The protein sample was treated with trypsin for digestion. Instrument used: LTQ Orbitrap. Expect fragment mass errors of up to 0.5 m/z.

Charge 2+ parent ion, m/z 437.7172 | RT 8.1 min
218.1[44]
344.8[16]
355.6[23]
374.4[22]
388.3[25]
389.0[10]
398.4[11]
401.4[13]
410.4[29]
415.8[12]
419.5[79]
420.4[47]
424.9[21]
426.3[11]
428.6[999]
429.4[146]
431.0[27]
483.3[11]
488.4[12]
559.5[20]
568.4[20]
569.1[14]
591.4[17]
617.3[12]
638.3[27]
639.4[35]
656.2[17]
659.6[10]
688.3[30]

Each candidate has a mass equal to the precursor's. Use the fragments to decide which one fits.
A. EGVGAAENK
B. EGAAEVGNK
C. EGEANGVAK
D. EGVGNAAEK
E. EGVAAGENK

Option C. Series b and y, matched ions: 2 for A, 3 for B, 6 for C, 2 for D and 3 for E.

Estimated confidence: 0.99
Assigned peaks:
y2	218.1
y4	374.4
precursor-H2O^2+	428.6
b7-H2O	639.4
y7	688.3